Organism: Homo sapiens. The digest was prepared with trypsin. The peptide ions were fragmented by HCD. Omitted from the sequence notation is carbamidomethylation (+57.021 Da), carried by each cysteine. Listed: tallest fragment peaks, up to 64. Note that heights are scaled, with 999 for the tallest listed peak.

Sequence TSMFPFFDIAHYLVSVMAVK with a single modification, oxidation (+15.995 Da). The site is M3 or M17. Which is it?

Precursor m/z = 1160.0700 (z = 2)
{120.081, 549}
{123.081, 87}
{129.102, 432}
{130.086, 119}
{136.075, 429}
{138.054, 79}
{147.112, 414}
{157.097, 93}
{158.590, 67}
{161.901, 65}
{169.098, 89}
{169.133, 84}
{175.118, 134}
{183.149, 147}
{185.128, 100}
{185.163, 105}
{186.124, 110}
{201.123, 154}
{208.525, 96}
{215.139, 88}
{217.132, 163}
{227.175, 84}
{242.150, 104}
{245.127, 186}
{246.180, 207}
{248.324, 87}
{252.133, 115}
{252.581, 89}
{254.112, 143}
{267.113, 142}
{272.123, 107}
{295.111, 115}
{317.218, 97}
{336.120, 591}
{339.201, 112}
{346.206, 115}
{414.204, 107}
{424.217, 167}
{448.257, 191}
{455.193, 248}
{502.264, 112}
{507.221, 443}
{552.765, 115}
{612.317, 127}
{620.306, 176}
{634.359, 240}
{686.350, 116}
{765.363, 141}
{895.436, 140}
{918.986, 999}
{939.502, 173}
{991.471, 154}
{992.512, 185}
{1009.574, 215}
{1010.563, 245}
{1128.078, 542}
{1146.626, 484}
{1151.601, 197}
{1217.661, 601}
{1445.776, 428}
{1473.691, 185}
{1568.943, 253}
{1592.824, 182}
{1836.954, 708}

M3 bears the modification, and the peptide is TSM(+15.99)FPFFDIAHYLVSVMAVK. Looking at y16(2+) at 918.986, y11 at 1217.661 and y16 at 1836.954, the match is with M3, not with M17.

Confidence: 90%
Labelled peaks: 120.081 F immonium, 129.102 y1-18, 130.086 y1-17, 136.075 Y immonium, 147.112 y1, 185.128 internal-IA, 217.132 internal-FP-28, 245.127 internal-FP, 246.180 y2, 267.113 internal-M(+15.99)F-28, 272.123 b3-64, 295.111 internal-M(+15.99)F, 317.218 y3, 336.120 b3, 448.257 y4, 507.221 internal-PFFD, 620.306 internal-PFFDI, 634.359 y6, 918.986 y16(2+), 992.512 y17(2+), 1009.574 y9, 1128.078 parent-64(2+), 1146.626 y10, 1217.661 y11, 1445.776 y13, 1592.824 y14, 1836.954 y16